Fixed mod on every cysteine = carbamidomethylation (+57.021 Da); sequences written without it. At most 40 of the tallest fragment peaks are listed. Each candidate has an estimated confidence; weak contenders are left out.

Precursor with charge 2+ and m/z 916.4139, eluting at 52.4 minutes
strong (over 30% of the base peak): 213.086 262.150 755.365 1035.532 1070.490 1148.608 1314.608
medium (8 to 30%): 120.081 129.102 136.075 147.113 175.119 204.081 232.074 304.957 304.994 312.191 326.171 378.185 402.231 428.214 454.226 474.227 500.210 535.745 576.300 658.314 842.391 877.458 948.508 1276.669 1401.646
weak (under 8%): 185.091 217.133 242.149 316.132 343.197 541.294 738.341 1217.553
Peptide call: GSQGTSPFPMSPPSPDSR (near certain)
PTMs: none
Formula: C77H118N22O28S
Theoretical neutral mass: 1830.8207 Da
Precursor mass error: -4.0 ppm
Explained intensity: 60%
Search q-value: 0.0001
Organism: Mus musculus
Order not fixed by the main ion series: G1-T5, P9-M10, P13-S14, P15-D16
What each peak is:
imm. F	120.08
y1	175.12
internal SP	185.09
internal PD	213.09
y2	262.15
internal PMS	316.13
y4	474.23
b6-H2O	500.21
y10++	535.75
y6	658.31
y7-NH3	738.34
y7	755.37
y8	842.39
y10	1070.49
y11	1217.55
y12	1314.61
y13	1401.65

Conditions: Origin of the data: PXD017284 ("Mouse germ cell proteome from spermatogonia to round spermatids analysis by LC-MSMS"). The analysed material came from Mus musculus. The sample: material: male germ cells; fraction: fraction 3. Protease: trypsin. These are HCD spectra acquired on Q Exactive HF.